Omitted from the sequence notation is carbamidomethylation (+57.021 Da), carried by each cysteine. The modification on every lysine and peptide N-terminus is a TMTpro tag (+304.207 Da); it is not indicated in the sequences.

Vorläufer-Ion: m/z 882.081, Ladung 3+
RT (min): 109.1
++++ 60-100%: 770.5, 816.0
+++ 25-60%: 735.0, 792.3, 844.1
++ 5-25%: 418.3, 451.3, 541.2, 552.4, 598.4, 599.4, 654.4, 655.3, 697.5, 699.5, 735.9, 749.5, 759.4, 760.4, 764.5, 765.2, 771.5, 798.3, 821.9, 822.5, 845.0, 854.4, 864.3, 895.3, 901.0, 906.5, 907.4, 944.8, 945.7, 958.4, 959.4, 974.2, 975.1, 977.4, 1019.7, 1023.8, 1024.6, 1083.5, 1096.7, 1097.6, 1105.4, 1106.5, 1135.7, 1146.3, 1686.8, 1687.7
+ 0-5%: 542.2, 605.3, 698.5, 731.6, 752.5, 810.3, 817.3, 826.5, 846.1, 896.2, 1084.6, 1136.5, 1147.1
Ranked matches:
- IPDDMSFSEAAAFPM[+15.9949]NFVTAY (confidence 55%)
- IPDDMSFSEAAAFP[+15.9949]MNFVTAY (confidence 5%)
Observed mass: 2643.221 Da
Annotated peaks, assuming the first:
418.3 → b1
699.5 → b10++
735.0 → b11++
770.5 → b12++
844.1 → b13++
958.4 → y8
959.4 → y8 isotope
1096.7 → b17++
1105.4 → y9
1106.5 → y9 isotope
1146.3 → b18++
1686.8 → b13
1687.7 → b13 isotope

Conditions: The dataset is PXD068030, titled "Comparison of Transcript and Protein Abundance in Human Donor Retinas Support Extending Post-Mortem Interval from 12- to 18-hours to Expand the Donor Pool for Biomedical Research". Taxonomy: Homo sapiens. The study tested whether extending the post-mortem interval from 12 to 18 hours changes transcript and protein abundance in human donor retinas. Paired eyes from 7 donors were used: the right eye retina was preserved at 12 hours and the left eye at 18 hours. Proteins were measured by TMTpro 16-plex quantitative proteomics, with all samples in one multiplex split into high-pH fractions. Sample details: material: retina (macular punch inferior to fovea); mixed in multiplex: post-mortem interval 12 h and 18 h, 7 donors; fraction: high pH fraction 27% acetonitrile. Enzyme: trypsin. Acquisition: CID on Orbitrap Eclipse. Fragment m/z values are accurate only to about 0.5.